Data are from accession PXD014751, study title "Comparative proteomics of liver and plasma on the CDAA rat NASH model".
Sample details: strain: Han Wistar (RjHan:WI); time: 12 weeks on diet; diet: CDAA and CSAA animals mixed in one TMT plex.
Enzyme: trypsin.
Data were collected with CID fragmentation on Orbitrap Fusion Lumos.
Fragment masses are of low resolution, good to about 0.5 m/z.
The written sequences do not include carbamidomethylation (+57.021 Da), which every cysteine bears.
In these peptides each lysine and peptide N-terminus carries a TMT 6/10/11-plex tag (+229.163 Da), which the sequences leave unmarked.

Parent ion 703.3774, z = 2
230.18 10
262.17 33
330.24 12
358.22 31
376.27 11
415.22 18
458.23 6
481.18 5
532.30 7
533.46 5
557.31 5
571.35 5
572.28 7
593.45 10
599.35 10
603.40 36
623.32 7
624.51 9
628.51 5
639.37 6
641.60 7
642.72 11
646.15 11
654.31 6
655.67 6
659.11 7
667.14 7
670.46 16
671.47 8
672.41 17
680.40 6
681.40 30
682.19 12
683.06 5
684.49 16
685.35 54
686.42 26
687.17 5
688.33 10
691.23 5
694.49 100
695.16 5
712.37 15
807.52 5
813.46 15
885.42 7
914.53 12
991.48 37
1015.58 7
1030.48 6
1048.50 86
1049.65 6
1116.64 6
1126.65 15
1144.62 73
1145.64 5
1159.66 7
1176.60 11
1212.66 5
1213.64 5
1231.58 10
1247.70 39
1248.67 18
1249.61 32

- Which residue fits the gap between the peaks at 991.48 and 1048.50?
  The interval measures 57.02 and matches glycine (G), residue mass 57.02.

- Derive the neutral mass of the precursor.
  That works out to 1404.740 Da: (m/z − 1.00728) × 2.

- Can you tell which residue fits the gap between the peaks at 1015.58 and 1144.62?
  The observed gap, 129.04, agrees with the residue mass of glutamate (E), 129.04.

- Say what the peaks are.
  262.17: y(2) +SR, 593.45: y(5) +TTE, 807.52: y(7) +LT, 991.48: y(9) +PS, 1048.50: y(10) +G, 358.22: b(1) +Q, 415.22: b(2) +G, 599.35: b(4) +PS, 712.37: b(5) +L, 813.46: b(6) +T, 914.53: b(7) +T, 1015.58: b(8) +T, 1144.62: b(9) +E, 1231.58: b(10) +S, 1030.48: y(10)-H2O, 1126.65: b(9)-H2O, 1213.64: b(10)-H2O, 330.24: a(1), 571.35: a(4), 1116.64: a(9), 694.49: precursor-H2O++, 1049.65: y(10) M+1, 1145.64: b(9) M+1

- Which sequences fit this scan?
  QGPSLTTTESR, 99%

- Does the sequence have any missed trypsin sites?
  No, none.